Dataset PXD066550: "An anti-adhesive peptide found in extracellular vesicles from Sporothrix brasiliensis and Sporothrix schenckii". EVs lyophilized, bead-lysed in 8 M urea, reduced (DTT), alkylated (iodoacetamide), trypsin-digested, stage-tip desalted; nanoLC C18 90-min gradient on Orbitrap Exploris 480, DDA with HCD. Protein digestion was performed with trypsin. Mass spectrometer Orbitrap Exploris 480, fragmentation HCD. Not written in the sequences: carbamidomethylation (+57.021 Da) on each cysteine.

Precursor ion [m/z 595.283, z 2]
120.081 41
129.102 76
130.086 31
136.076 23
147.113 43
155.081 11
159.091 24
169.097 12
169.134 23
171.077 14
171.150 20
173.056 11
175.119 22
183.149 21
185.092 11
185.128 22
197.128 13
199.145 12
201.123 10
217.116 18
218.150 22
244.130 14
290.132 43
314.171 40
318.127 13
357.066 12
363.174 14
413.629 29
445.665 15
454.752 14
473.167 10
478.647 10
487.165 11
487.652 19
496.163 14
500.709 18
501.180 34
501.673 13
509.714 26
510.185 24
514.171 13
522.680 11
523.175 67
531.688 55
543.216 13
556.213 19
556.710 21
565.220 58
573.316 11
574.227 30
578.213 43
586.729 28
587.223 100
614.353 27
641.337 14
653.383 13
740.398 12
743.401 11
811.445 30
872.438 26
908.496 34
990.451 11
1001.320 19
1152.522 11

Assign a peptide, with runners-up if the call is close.
MWEEPVEAAK, 99%

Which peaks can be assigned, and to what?
129.102: y1-H2O
290.132: a2
147.113: y1
130.086: y1-NH3
614.353: y6
872.438: y8
159.091: imm(W)
218.150: y2
318.127: b2
743.401: y7
201.123: y2-NH3